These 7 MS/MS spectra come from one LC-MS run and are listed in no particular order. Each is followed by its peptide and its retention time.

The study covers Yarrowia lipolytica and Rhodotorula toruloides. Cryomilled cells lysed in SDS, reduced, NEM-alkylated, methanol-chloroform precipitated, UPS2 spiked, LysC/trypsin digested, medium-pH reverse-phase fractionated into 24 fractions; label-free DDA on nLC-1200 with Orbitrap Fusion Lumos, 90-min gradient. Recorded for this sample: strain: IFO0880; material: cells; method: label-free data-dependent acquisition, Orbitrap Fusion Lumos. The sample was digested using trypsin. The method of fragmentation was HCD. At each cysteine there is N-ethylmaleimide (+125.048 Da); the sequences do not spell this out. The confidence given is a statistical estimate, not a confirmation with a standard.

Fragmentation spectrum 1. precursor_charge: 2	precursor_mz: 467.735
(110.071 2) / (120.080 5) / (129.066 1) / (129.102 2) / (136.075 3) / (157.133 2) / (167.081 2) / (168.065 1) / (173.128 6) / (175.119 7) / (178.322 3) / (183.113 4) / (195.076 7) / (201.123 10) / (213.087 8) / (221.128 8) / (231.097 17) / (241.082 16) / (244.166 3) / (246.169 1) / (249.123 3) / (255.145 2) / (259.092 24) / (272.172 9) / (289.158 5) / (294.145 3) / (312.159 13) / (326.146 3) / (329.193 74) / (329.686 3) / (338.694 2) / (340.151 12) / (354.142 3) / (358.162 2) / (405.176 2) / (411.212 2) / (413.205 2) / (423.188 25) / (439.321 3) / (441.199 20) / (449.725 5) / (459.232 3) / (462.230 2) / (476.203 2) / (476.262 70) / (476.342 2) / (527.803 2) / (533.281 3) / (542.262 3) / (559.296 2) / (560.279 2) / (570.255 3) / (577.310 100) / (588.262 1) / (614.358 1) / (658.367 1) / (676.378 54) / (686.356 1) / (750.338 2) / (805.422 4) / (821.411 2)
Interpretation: EEVTFGPR (99%)
Peak annotations: y1 175.119, y2 272.172, y3 329.193, y4 476.262, y5 577.310, y5^2+ 289.158, y6 676.378, y6^2+ 338.694, y7 805.422, b2 259.092, b3 358.162, y2-NH3 255.145, y4-NH3 459.232, y5-H2O 559.296, y5-NH3 560.279, y6-H2O 658.367, y6-H2O^2+ 329.686, b2-H2O 241.082, b3-H2O 340.151, b4-H2O 441.199, b5-H2O 588.262, a2 231.097, internal-VT-CO 173.128, internal-VT-H2O 183.113, internal-VT 201.123, internal-TF-CO 221.128, internal-TF 249.123, immonium F 120.080
Elution time: 35.8 minutes

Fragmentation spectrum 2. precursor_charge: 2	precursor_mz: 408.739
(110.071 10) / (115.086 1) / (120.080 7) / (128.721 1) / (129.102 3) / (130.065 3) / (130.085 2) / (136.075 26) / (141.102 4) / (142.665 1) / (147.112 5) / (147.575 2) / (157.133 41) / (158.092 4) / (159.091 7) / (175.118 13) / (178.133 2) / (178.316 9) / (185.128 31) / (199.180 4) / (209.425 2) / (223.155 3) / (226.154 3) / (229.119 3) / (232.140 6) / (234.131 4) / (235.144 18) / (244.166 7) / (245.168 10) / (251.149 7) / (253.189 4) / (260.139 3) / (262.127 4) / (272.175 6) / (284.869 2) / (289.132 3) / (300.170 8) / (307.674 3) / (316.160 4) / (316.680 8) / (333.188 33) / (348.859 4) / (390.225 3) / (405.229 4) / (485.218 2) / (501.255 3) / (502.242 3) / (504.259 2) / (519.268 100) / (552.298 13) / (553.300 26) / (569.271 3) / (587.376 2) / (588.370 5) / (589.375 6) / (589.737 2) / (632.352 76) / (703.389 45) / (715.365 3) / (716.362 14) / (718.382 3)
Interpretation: LAIWTGR (98%)
Peak annotations: y1 175.118, y2 232.140, y3 333.188, y4 519.268, y4^2+ 260.139, y5 632.352, y5^2+ 316.680, y6 703.389, b2 185.128, y1-NH3 158.092, y3-NH3 316.160, y4-H2O 501.255, y4-NH3 502.242, y5-H2O^2+ 307.674, a2 157.133, internal-IW-CO 272.175, internal-IW 300.170, immonium W 159.091
Elution time: 50.7 minutes

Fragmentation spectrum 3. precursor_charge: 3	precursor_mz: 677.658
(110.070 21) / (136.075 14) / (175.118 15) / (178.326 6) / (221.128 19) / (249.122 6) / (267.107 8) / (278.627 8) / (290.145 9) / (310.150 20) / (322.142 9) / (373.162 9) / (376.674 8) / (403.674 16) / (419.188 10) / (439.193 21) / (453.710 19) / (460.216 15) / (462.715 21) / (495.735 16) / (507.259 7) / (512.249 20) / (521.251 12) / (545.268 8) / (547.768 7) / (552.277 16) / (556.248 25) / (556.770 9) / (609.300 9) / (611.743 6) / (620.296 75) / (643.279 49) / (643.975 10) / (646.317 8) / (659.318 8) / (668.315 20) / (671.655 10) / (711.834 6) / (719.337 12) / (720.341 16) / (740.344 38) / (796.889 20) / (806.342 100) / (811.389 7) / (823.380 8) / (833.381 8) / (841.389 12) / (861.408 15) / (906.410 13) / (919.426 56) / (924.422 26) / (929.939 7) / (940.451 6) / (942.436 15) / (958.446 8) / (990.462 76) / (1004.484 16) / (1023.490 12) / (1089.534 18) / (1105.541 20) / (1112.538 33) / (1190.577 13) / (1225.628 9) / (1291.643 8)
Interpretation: TAHELGMTTVAIYSHEDR (99%)
Peak annotations: y1 175.118, y2 290.145, y3 419.188, y4 556.248, y4^2+ 278.627, y5 643.279, y5^2+ 322.142, y6 806.342, y6^2+ 403.674, y7 919.426, y7^2+ 460.216, y8 990.462, y8^2+ 495.735, y9 1089.534, y9^2+ 545.268, y10 1190.577, y11^2+ 646.317, y12^2+ 711.834, y14^2+ 796.889, y15^2+ 861.408, y16^2+ 929.939, y16^3+ 620.296, y17^3+ 643.975, b3 310.150, b4 439.193, b5 552.277, b6 609.300, b7 740.344, b8 841.389, b9 942.436, b10^2+ 521.251, b11 1112.538, b11^2+ 556.770, b12 1225.628, b8-H2O 823.380, b9-H2O 924.422, b9-H2O^2+ 462.715, b10-H2O 1023.490, b10-H2O^2+ 512.249, b11-H2O^2+ 547.768, precursor-H2O^3+ 671.655, internal-HE 267.107, immonium H 110.070, immonium Y 136.075
Elution time: 46.7 minutes

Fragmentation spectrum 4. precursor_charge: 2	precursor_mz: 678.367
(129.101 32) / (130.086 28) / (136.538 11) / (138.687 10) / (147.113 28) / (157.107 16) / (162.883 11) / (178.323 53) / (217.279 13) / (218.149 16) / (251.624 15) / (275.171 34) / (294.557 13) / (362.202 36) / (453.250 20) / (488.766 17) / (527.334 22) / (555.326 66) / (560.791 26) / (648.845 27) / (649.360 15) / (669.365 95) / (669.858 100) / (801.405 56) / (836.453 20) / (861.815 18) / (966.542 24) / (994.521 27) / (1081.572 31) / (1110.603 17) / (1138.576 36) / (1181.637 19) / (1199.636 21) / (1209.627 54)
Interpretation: RPSTLPPSSASGAK (99%)
Peak annotations: y1 147.113, y2 218.149, y3 275.171, y4 362.202, y9 801.405, y13 1199.636, b5 555.326, b8 836.453, b10 994.521, b11 1081.572, b12 1138.576, b13 1209.627, y1-H2O 129.101, y1-NH3 130.086, y13-H2O 1181.637, b9-H2O^2+ 453.250, b10-H2O^2+ 488.766, b12-H2O^2+ 560.791, precursor-H2O^2+ 669.365, precursor-NH3^2+ 669.858
Elution time: 18.5 minutes

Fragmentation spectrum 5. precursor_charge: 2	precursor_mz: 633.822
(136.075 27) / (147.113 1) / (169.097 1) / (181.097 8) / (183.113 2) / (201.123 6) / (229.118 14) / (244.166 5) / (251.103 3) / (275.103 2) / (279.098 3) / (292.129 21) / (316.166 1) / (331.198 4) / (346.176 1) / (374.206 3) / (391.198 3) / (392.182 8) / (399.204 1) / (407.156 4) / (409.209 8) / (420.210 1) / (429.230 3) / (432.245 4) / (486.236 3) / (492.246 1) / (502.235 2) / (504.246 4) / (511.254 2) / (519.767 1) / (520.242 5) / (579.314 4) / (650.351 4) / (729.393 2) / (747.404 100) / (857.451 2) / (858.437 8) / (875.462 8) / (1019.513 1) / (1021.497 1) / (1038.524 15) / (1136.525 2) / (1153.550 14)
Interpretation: IDYQPAFTSPK (99%)
Peak annotations: y1 147.113, y2 244.166, y3 331.198, y4 432.245, y5 579.314, y6 650.351, y7 747.404, y7^2+ 374.206, y8 875.462, y9 1038.524, y9^2+ 519.767, y10 1153.550, b2 229.118, b3 392.182, b4 520.242, y7-H2O 729.393, y8-H2O 857.451, y8-NH3 858.437, y8-H2O^2+ 429.230, y9-NH3 1021.497, y9-NH3^2+ 511.254, y10-NH3 1136.525, b4-H2O 502.235, a2 201.123, a4 492.246, internal-PA 169.097, internal-DY-CO 251.103, internal-DY 279.098, internal-YQ 292.129, internal-PAF 316.166, internal-DYQ 407.156, internal-PAFTS 504.246, immonium Y 136.075
Elution time: 47.5 minutes

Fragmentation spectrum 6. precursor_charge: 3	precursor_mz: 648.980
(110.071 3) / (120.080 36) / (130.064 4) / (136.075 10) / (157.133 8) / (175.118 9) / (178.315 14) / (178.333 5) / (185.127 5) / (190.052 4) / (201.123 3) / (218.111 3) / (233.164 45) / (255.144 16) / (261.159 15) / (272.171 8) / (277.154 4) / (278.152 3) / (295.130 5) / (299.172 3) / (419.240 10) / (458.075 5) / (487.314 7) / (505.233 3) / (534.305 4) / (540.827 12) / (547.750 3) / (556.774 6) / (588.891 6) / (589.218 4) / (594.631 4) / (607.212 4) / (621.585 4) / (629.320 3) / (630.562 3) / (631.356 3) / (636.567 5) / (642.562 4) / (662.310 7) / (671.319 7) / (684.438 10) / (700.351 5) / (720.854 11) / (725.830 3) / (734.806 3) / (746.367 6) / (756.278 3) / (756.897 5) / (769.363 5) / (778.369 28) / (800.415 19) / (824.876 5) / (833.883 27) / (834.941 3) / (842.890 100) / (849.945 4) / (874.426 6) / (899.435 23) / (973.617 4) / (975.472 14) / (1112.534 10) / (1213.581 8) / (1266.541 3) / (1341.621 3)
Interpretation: FLEDVQTHTQCVPFR (90%); alternatively FLEDVQTHTQCVFPR (5%)
These differ by one swap of neighbours.
Peak annotations under the best match: y1 175.118, y3 419.240, y5 746.367, y6 874.426, y7 975.472, y8 1112.534, y8^2+ 556.774, y9 1213.581, y10 1341.621, y10^2+ 671.319, y11^2+ 720.854, y12^2+ 778.369, y13^2+ 842.890, y14^2+ 899.435, b2 261.159, b4 505.233, y10-H2O^2+ 662.310, y12-H2O^2+ 769.363, y13-H2O^2+ 833.883, a2 233.164, immonium H 110.071, immonium F 120.080
Elution time: 67.3 minutes

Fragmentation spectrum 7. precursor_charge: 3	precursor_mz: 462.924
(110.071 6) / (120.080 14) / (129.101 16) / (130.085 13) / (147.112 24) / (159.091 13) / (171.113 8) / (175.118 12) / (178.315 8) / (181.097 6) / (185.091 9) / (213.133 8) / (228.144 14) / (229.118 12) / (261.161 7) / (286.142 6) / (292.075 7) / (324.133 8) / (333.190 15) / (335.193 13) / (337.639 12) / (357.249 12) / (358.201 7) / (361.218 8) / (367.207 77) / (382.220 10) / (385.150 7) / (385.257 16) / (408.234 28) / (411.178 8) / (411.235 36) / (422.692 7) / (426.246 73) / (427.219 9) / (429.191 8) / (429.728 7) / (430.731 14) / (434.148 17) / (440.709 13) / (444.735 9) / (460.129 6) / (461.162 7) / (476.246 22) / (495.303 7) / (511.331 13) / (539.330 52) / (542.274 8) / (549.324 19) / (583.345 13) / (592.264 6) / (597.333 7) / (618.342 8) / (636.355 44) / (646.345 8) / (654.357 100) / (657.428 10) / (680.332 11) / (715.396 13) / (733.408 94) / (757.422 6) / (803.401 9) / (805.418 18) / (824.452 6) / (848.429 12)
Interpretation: RAPTLDPSTLSTK (99%)
Peak annotations: y1 147.112, y3 335.193, y5 549.324, y6 636.355, y7 733.408, y7^2+ 367.207, y8 848.429, b2 228.144, b4 426.246, b5 539.330, b6 654.357, y1-H2O 129.101, y1-NH3 130.085, y6-H2O 618.342, y7-H2O 715.396, y7-H2O^2+ 358.201, b4-H2O 408.234, b5-H2O^2+ 261.161, a5 511.331, internal-PS 185.091, internal-LD 229.118, internal-PST 286.142, internal-PTLD 427.219
Elution time: 40.3 minutes